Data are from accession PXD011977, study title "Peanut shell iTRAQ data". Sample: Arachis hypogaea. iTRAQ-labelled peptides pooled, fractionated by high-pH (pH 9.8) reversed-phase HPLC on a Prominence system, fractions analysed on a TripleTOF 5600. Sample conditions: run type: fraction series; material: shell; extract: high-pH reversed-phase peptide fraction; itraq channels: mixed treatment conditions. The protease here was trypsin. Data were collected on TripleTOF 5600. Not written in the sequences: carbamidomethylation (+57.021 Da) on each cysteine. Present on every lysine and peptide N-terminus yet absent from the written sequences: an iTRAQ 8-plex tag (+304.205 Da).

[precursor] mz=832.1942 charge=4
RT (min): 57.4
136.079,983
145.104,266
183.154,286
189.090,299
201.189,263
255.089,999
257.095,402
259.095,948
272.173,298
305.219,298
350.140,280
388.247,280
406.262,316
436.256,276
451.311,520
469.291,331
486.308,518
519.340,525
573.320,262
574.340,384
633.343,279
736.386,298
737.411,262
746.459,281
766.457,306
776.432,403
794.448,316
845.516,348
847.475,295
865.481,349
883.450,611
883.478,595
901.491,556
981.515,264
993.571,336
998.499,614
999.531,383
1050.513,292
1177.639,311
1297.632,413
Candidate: TLSSTAQTTIEIDSLYEGIDFYSPITR
Probability correct: 0.90
Next best: nothing close
Theoretical neutral mass: 3324.6920 Da
Error: +16.7 ppm
Bonds covered: 10 of 26
Stretches of unproven order: S3-T5, T8-Y16, E17-I19, Y22-S23, P24-R27
Interpreted peaks:
ion	m/z
b1	406.26
y4	486.31
b2	519.34
y6	736.39
a5	766.46
b5-H2O	776.43
b5	794.45
b6-H2O	847.48
b6	865.48
y7	883.48
b7	993.57
y8	998.50
b9-H2O	1177.64
y11	1297.63